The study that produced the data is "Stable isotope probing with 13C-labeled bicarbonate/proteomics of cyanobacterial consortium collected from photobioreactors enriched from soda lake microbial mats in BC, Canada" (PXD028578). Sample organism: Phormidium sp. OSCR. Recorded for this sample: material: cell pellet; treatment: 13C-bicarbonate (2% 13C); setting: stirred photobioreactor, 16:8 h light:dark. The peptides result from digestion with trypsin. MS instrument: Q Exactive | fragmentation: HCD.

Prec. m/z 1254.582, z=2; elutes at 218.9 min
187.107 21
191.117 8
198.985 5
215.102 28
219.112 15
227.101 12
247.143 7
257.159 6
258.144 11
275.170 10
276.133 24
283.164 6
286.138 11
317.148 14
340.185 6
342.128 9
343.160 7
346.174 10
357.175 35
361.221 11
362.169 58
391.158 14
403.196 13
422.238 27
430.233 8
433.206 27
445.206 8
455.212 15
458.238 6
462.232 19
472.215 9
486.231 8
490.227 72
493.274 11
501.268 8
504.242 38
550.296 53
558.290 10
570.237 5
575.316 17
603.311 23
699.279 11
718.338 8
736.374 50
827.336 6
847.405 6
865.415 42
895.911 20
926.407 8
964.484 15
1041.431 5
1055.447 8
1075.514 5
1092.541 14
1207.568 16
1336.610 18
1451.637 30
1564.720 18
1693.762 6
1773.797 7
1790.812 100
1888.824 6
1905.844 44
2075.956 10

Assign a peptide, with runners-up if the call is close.
- DVFAGIDPELDEDQVEWGAFQK (confidence 99%)

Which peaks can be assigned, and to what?
y2+ at 275.170, y3+ at 422.238, y4+ at 493.274, y5+ at 550.296, y6+ at 736.374, y7+ at 865.415, y8+ at 964.484, y9+ at 1092.541, y10+ at 1207.568, y11+ at 1336.610, y12+ at 1451.637, y13+ at 1564.720, y14+ at 1693.762, y15+ at 1790.812, y15++ at 895.911, y16+ at 1905.844, y18+ at 2075.956, b2+ at 215.102, b3+ at 362.169, b4+ at 433.206, b5+ at 490.227, b6+ at 603.311, b7+ at 718.338, y2-H2O+ at 257.159, y2-NH3+ at 258.144, y7-H2O+ at 847.405, y9-NH3+ at 1075.514, y15-NH3+ at 1773.797, y16-NH3+ at 1888.824, b5-H2O+ at 472.215, a2+ at 187.107, a5+ at 462.232, a6+ at 575.316, internal-FA-CO at 191.117, internal-FA at 219.112, internal-PE at 227.101, internal-VF at 247.143, internal-FQ at 276.133, internal-GID at 286.138, internal-PEL at 340.185, internal-DPE at 342.128, internal-DQV at 343.160, internal-QVE at 357.175, internal-IDPE at 455.212, internal-PELDED at 699.279